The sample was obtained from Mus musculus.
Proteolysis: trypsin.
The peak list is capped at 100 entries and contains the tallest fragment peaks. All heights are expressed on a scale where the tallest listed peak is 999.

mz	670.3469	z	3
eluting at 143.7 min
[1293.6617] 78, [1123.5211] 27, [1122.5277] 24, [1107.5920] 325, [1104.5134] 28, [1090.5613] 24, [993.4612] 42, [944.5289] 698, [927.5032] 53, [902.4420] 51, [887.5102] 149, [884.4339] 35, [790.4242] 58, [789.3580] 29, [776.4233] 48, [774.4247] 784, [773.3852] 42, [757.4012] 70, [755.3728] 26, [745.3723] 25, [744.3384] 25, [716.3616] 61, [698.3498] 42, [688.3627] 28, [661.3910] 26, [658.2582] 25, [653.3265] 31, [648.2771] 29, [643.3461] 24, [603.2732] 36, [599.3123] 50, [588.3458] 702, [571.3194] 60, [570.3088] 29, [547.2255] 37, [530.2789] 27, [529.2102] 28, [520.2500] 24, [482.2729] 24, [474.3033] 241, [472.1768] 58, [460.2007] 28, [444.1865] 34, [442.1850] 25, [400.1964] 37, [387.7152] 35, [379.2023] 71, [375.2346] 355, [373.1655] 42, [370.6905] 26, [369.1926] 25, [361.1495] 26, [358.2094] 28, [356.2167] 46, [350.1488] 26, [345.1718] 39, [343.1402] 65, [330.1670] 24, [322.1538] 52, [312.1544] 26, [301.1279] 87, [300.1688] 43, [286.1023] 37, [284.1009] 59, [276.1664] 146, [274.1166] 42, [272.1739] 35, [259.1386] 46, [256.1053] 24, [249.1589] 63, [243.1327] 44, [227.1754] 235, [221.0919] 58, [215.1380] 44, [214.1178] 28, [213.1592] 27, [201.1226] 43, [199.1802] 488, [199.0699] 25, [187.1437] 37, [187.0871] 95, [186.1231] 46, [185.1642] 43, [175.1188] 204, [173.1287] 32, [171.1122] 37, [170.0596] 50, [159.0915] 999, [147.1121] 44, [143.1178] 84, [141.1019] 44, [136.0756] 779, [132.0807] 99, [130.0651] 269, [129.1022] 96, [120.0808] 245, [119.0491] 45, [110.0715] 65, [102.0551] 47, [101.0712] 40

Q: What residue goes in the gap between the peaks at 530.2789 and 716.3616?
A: Difference 186.0827, in line with tryptophan (W) (residue mass 186.0793).

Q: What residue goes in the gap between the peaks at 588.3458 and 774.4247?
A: Spacing 186.0789 -> tryptophan (W), residue mass 186.0793.

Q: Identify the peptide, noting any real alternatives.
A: LLESSWWYGLWNVVTR
Conf.: confident, 99%

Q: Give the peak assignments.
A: 102.0551 [imm(E)], 136.0756 [imm(Y)], 143.1178 [int(GL-CO)], 159.0915 [imm(W)], 171.1122 [int(GL)], 173.1287 [int(VT-CO)], 175.1188 [y1], 186.1231 [int(NV-CO)], 199.1802 [a2], 201.1226 [int(VT)], 214.1178 [int(NV)], 215.1380 [int(LE-CO)], 221.0919 [int(YG)], 227.1754 [b2], 243.1327 [int(LE)], 256.1053 [int(SW-H2O)], 259.1386 [y2-NH3], 272.1739 [int(LW-CO)], 274.1166 [int(SW)], 276.1664 [y2], 300.1688 [int(LW)], 301.1279 [int(WN)], 312.1544 [int(LES-H2O)], 322.1538 [int(WY-CO)], 330.1670 [int(LES)], 343.1402 [int(SSW-H2O)], 345.1718 [int(WW-CO)], 350.1488 [int(WY)], 356.2167 [b3], 358.2094 [y3-NH3], 361.1495 [int(SSW)], 373.1655 [int(WW)], 375.2346 [y3], 379.2023 [y6-NH3(2+)], 387.7152 [y6(2+)], 400.1964 [int(WNV)], 442.1850 [int(SWW-H2O)], 460.2007 [int(SWW)], 474.3033 [y4], 530.2789 [b5], 547.2255 [int(SSWW)], 571.3194 [y5-NH3], 588.3458 [y5], 688.3627 [a6], 698.3498 [b6-H2O], 716.3616 [b6], 757.4012 [y6-NH3], 774.4247 [y6], 884.4339 [b7-H2O], 887.5102 [y7], 902.4420 [b7], 927.5032 [y8-NH3], 944.5289 [y8], 1090.5613 [y9-NH3], 1104.5134 [b9-H2O], 1107.5920 [y9], 1122.5277 [b9], 1123.5211 [b9+i], 1293.6617 [y10]

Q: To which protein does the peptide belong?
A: Immunity-related GTPase family M protein 3 (Igtp, Q9DCE9), residues 372 to 387.

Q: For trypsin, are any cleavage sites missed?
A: There are none.